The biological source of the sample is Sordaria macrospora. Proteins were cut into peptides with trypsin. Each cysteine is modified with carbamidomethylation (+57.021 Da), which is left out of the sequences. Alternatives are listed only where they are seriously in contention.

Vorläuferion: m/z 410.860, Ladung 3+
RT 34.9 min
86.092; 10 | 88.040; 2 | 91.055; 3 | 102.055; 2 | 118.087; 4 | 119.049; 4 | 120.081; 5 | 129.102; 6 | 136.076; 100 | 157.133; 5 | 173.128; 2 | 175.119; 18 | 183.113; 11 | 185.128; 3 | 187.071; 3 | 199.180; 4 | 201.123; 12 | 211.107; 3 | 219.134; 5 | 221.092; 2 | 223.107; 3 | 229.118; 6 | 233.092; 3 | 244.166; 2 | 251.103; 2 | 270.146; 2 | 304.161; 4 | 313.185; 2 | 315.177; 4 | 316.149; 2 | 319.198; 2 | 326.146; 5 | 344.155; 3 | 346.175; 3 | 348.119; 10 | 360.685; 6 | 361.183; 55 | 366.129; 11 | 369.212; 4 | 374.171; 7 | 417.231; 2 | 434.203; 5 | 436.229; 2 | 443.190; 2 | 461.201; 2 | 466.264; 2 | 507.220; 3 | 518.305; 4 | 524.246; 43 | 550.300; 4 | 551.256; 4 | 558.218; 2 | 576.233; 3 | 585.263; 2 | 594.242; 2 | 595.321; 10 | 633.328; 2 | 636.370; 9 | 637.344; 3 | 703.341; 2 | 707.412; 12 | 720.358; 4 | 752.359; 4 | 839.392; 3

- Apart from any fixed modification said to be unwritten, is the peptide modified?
  No, there is none to report.

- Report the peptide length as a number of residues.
  Number of residues: 10.

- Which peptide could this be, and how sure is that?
  EVYSDLYGER, probability 0.99

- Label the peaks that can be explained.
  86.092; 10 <n/a> | 88.040; 2 <D immonium> | 91.055; 3 <n/a> | 102.055; 2 <a1> | 118.087; 4 <n/a> | 119.049; 4 <n/a> | 120.081; 5 <n/a> | 129.102; 6 <n/a> | 136.076; 100 <Y immonium> | 157.133; 5 <n/a> | 173.128; 2 <n/a> | 175.119; 18 <y1> | 183.113; 11 <n/a> | 185.128; 3 <n/a> | 187.071; 3 <int. GE> | 199.180; 4 <n/a> | 201.123; 12 <a2> | 211.107; 3 <b2-H2O> | 219.134; 5 <n/a> | 221.092; 2 <int. YG> | 223.107; 3 <int. YS-CO> | 229.118; 6 <b2> | 233.092; 3 <int. YS-H2O> | 244.166; 2 <n/a> | 251.103; 2 <int. YS> | 270.146; 2 <n/a> | 304.161; 4 <y2> | 313.185; 2 <n/a> | 315.177; 4 <n/a> | 316.149; 2 <int. SDL> | 319.198; 2 <n/a> | 326.146; 5 <n/a> | 344.155; 3 <y3-NH3> | 346.175; 3 <n/a> | 348.119; 10 <int. YSD-H2O> | 360.685; 6 <n/a> | 361.183; 55 <y3> | 366.129; 11 <int. YSD> | 369.212; 4 <n/a> | 374.171; 7 <b3-H2O> | 417.231; 2 <n/a> | 434.203; 5 <n/a> | 436.229; 2 <n/a> | 443.190; 2 <n/a> | 461.201; 2 <b4-H2O> | 466.264; 2 <n/a> | 507.220; 3 <y4-NH3> | 518.305; 4 <n/a> | 524.246; 43 <y4> | 550.300; 4 <n/a> | 551.256; 4 <n/a> | 558.218; 2 <n/a> | 576.233; 3 <b5-H2O> | 585.263; 2 <n/a> | 594.242; 2 <b5> | 595.321; 10 <n/a> | 633.328; 2 <n/a> | 636.370; 9 <n/a> | 637.344; 3 <n/a> | 703.341; 2 <n/a> | 707.412; 12 <n/a> | 720.358; 4 <n/a> | 752.359; 4 <y6> | 839.392; 3 <y7>
Likely also present: IAGIFTAK/2 at m/z 410.75, with b2 185.128; y3 319.198; y4 466.264; y6 636.370; y7 707.412